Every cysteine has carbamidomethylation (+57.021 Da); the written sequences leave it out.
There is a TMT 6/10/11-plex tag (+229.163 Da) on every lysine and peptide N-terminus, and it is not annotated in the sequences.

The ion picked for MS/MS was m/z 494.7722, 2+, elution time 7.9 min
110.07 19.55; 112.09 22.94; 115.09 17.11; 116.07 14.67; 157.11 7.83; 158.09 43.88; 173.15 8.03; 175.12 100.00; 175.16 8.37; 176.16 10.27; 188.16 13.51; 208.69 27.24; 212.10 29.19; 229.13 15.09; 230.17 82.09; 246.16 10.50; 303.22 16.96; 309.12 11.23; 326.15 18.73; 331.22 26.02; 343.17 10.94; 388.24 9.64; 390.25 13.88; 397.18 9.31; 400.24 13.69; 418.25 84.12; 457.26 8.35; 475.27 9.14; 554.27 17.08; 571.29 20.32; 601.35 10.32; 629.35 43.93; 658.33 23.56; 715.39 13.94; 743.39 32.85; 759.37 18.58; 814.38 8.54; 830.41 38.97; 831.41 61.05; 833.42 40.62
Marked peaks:
175.12	y1
246.16	y2
571.29	y5
658.33	y6
331.22	b1
418.25	b2
629.35	b4
743.39	b5
157.11	y1-18
158.09	y1-17
229.13	y2-17
343.17	y3-17
554.27	y5-17
400.24	b2-18
303.22	a1
390.25	a2
601.35	a4
715.39	a5
212.10	internal PN
326.15	internal PNN
397.18	internal PNNA
112.09	immonium R-17
230.17	cleaved tag
Best hit: TSPNNAR (prob. 99%)
Modifications: only the fixed ones
Calculated monoisotopic mass: 987.5300 Da
Backbone bonds with an ion: 5 of 6
Source protein: Chromodomain Y-like protein (CDYL, Q9Y232)
Position in protein: 128-134
Taxon: Homo sapiens
Observed mass: 987.530 Da
Residues the ladder does not order: P3-N4

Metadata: The material is from Homo sapiens. Sample details: run type: fraction series; material: cells; fraction: 2. Digestion of the proteins employed trypsin. Instrument: Q Exactive HF (fragmentation by HCD).